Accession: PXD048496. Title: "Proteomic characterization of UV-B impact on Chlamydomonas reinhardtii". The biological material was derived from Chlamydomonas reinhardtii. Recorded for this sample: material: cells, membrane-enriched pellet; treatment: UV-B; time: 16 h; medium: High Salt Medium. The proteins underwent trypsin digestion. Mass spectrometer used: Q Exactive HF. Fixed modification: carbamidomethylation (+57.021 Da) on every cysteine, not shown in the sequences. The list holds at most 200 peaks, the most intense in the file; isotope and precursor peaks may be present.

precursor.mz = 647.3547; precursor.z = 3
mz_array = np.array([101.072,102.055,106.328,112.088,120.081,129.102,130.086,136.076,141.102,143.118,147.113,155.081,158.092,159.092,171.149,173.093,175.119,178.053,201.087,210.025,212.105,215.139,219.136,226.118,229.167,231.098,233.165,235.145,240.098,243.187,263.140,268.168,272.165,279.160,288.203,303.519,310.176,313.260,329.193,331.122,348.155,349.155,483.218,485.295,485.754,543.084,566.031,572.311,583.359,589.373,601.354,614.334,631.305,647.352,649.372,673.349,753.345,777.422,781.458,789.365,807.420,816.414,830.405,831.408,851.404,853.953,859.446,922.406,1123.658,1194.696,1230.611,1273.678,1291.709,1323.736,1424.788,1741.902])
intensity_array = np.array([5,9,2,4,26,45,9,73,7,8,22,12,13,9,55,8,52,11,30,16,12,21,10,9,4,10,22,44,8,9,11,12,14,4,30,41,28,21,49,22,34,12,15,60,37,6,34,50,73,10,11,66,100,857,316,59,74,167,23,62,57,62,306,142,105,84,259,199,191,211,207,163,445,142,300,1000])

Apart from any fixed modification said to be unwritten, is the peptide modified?
None to report.

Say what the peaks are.
175.119 -> y(1)+ +R, 329.193 -> y(3)+ +PG, 485.295 -> y(4)+ +R, 1123.658 -> y(10)+, 1194.696 -> y(11)+ +A, 1323.736 -> y(12)+ +E, 1424.788 -> y(13)+ +T, 777.422 -> y(14)++ +E, 1741.902 -> y(16)+ +ST, 614.334 -> y(17)+++ +V, 158.092 -> y(1)-NH3+, 268.168 -> b(3)-H2O+, 171.149 -> a(2)+, 647.352 -> parent+++, 155.081 -> int(PG), 173.093 -> int(EA-CO), 201.087 -> int(EA), 215.139 -> int(TI), 231.098 -> int(TE), 102.055 -> immonium E, 112.088 -> immonium R-NH3

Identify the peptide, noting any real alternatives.
1. VVSTETEAPTIVLDRPGR (firm)